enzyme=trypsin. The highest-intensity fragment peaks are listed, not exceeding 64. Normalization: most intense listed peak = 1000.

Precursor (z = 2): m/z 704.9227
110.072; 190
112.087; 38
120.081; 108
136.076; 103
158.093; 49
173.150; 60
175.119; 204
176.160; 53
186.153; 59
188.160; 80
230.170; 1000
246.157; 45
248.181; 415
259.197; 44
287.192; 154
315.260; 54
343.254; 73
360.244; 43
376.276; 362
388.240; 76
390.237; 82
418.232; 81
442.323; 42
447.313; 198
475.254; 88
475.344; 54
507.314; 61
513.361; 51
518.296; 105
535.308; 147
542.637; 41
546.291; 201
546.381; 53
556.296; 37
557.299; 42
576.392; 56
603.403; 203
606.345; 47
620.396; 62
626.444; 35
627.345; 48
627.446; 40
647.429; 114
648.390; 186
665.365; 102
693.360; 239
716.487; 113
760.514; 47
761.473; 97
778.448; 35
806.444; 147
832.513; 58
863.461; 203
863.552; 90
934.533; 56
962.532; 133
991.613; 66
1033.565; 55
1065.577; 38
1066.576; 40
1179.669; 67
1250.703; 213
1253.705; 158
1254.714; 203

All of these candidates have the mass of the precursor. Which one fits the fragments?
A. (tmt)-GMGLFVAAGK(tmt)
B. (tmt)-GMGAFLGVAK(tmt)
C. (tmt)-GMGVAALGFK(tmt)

Answer: B ((tmt)-GMGAFLGVAK(tmt)). b and y ion matches: 6 for A, 16 for B and 6 for C.

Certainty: 0.99
Peak identities:
120.081 imm. F
230.170 cleaved tag
259.197 a1
287.192 b1
376.276 y1
390.237 a2
418.232 b2
447.313 y2
475.254 b3
518.296 a4
546.291 b4
546.381 y3
603.403 y4
665.365 a5
693.360 b5
716.487 y5
778.448 a6
806.444 b6
863.461 b7
863.552 y6
934.533 a8
962.532 b8
991.613 y8
1033.565 b9